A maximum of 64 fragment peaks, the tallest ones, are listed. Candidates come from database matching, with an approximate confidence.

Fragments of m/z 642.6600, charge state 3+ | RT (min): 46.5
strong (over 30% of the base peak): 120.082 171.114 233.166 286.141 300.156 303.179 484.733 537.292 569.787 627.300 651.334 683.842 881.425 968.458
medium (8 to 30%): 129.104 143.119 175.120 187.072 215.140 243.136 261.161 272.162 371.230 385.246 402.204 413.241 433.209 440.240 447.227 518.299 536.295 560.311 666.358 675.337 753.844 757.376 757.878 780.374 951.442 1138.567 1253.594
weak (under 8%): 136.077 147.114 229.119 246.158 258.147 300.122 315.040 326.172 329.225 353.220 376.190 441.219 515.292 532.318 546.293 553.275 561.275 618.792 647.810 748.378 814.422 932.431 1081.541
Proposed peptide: LGELFLDGLSTENPHGAR (prob. 90%)
PTMs: none
Elemental formula: C84H132N24O28
Calculated mass: 1924.9643 Da
Precursor mass error: -3.2 ppm
Intensity explained: 86%
Source protein: Tetratricopeptide repeat protein 4 (TTC4, O95801)
Observed mass: 1924.958 Da
Stretches of unproven order: L1-G2
Matched peaks:
- imm F, 120.082
- a2, 143.119
- b2, 171.114
- y1, 175.120
- int. GE, 187.072
- int. EL-CO, 215.140
- int. LD, 229.119
- int. LF-CO, 233.166
- int. EL, 243.136
- y2, 246.158
- int. GLS, 258.147
- int. LF, 261.161
- a3, 272.162
- int. LDG, 286.141
- b3, 300.156
- y3, 303.179
- y6++, 326.172
- int. FLD, 376.190
- a4, 385.246
- b4, 413.241
- int. FLDG, 433.209
- y4, 440.240
- y8++, 441.219
- int. GELF, 447.227
- y9++, 484.733
- a5, 532.318
- y5, 537.292
- b5, 560.311
- y11-NH3++, 561.275
- y11++, 569.787
- y12-NH3++, 618.792
- y12++, 627.300
- y6, 651.334
- y13++, 683.842
- y14-H2O++, 748.378
- y14++, 757.376
- y14++ 13C, 757.878
- y7, 780.374
- y8, 881.425
- y9, 968.458
- y10, 1081.541
- y11, 1138.567
- y12, 1253.594

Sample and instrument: The sample material stems from Homo sapiens. Fragmentation mode: HCD.